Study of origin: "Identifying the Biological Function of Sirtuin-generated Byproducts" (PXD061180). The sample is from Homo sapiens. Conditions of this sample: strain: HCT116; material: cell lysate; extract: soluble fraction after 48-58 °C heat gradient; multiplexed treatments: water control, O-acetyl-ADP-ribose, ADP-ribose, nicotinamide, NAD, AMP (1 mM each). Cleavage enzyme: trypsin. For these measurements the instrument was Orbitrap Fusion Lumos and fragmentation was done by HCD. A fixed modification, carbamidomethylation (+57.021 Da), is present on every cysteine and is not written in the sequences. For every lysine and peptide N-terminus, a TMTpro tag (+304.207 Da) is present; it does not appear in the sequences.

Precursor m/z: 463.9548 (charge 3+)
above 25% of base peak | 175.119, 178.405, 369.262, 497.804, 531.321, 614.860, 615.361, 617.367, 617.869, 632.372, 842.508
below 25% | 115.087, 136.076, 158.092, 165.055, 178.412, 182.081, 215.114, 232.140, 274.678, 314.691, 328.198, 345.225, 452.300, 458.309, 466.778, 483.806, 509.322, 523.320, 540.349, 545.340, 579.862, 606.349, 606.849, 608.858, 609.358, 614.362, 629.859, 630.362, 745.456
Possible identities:
- SRPLSSILGR	99%
Error: +0.1 ppm
Share of listed intensity explained: 40%
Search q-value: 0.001
Protein: SHC-transforming protein 1 (SHC1, P29353)
Position in protein: 213-222
Organism: Homo sapiens
Termini: one end was not made by the enzyme
Order taken from the database: S1-R2
Annotated peaks: 842.508 [y(8)], 632.372 [y(6)], 531.321 [b(2)-NH3], 175.119 [y(1)], 545.340 [y(5)], 274.678 [b(2)^2], 523.320 [b(7)^2], 614.362 [y(6)-H2O], 466.778 [b(6)^2], 158.092 [y(1)-NH3], 745.456 [y(7)], 215.114 [y(2)-NH3], 345.225 [y(3)], 328.198 [y(3)-NH3], 314.691 [b(3)-NH3^2], 232.140 [y(2)], 458.309 [y(4)], 579.862 [b(8)^2]